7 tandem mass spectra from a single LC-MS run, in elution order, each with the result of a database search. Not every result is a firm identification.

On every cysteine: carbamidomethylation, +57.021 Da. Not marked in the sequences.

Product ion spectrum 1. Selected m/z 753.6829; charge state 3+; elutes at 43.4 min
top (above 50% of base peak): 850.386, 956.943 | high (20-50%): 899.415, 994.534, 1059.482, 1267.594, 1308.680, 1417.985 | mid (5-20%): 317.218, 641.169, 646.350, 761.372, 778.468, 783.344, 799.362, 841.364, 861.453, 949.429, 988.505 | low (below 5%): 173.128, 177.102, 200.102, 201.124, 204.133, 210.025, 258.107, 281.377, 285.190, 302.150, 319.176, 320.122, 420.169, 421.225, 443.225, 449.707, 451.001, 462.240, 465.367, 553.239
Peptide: AAGFDVTMAQEQVQDNSQIGK with a sodium ion in place of a proton (+21.982 Da); the site is not settled
Confidence: probable
Fragment matches: 956.943 [y17^2+], 1267.594 [y11], 899.415 [y16^2+], 988.505 [y9], 799.362 [y14^2+], 646.350 [y6], 761.372 [y7], 841.364 [y15-17^2+], 317.218 [y3], 200.102 [b3], 204.133 [y2], 320.122 [GFD internal], 443.225 [NSQI internal], 201.124 [VT internal], 173.128 [VT-28 internal]

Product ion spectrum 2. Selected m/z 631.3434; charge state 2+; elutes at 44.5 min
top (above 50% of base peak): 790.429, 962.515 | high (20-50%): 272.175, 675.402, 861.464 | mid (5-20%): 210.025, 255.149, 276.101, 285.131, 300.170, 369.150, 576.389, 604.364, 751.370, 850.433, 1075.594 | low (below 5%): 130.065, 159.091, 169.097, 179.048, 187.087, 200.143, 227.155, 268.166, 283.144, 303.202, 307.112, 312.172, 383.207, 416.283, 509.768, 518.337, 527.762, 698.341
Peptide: WLTAN[+0.9840]ASTLGVK
Confidence: confident
Fragment matches: 962.515 [y10], 790.429 [y8], 861.464 [y9], 675.402 [y7], 272.175 [a2], 1075.594 [y11], 604.364 [y6], 300.170 [b2], 159.091 [Imm-W], 303.202 [y3], 416.283 [y4], 383.207 [b3-18]

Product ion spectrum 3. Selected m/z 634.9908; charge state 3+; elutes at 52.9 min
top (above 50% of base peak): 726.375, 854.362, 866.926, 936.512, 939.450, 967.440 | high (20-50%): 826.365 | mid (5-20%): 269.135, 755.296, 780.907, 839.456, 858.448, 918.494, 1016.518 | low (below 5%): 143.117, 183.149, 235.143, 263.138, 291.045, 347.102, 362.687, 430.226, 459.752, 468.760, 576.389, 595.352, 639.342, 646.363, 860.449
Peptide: AVGDFDAGVIPISYTTVR with a sodium ion in place of a proton (+21.982 Da); the site is not settled
Confidence: possible
Fragment matches: 936.512 [y8], 866.926 [y16^2+], 726.375 [y6], 939.450 [a10], 854.362 [b9], 967.440 [b10], 826.365 [a9], 755.296 [b8], 780.907 [y14^2+], 839.456 [y7], 918.494 [y8-18], 639.342 [y5], 468.760 [y8^2+], 143.117 [a2], 459.752 [y8-18^2+]

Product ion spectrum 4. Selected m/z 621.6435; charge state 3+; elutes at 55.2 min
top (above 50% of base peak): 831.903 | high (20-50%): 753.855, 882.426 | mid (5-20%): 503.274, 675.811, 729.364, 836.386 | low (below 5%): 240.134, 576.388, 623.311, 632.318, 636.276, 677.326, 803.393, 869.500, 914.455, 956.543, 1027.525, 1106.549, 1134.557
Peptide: VTGVGVWDINAPEWAAR with a sodium ion in place of a proton (+21.982 Da); the site is not settled
Confidence: probable
Fragment matches: 831.903 [y15^2+], 882.426 [y16^2+], 753.855 [y13^2+], 729.364 [y6], 836.386 [b8], 503.274 [y4], 675.811 [y11^2+], 1027.525 [y9], 1134.557 [b11], 632.318 [y5], 914.455 [y8], 803.393 [y14^2+], 240.134 [b3-18]

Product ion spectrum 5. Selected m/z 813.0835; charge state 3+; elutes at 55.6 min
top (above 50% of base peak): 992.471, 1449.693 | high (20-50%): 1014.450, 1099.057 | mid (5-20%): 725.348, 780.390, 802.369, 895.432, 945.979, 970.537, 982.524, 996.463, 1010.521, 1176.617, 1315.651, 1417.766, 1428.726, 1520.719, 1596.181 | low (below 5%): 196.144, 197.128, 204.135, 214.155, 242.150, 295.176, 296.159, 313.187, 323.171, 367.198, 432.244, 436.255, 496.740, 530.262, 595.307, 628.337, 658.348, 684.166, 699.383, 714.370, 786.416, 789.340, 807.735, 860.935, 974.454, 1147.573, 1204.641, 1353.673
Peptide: unassigned

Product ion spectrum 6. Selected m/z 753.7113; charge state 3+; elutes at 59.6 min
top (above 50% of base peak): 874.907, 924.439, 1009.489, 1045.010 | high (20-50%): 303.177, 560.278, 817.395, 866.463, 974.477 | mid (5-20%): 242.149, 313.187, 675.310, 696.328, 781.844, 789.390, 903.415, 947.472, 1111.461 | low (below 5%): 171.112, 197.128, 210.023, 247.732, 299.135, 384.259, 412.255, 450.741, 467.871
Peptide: AVAAVVDEIGPAIQDLDAADQR and a sodium ion in place of a proton (+21.982 Da), position not fixed by the fragments
Confidence: probable
Fragment matches: 1045.010 [y20^2+], 874.907 [y16^2+], 1009.489 [y19^2+], 924.439 [y17^2+], 560.278 [y5], 303.177 [y2], 817.395 [y15^2+], 903.415 [y8], 947.472 [b10], 313.187 [b4], 242.149 [b3], 675.310 [y6], 412.255 [b5], 384.259 [a5], 171.112 [b2]

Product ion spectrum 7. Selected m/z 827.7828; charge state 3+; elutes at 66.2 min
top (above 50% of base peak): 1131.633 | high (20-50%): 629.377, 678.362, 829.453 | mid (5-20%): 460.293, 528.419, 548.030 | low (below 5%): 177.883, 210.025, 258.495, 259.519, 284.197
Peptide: GLLAGGVDWIGPAAAPATALTMTGLR at M+1
Confidence: possible
Fragment matches: 1131.633 [y11], 678.362 [y6], 284.197 [b3]

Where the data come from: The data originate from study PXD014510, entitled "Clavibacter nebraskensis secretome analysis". Sample organism: Clavibacter nebraskensis NCPPB 2581. Cells removed by centrifugation and filtration; filtrate concentrated (10 kDa), TCA-acetone precipitation, reduction, alkylation, dialysis, trypsin digestion, C18 desalting; nanoLC (C18, 120 min gradient) Q Exactive. Recorded for this sample: material: bacterial secretome; strain: DOAB232 (weakly aggressive); medium: tomato xylem sap (non-host). Enzymatic digestion was performed using trypsin. Which instrument? Q Exactive.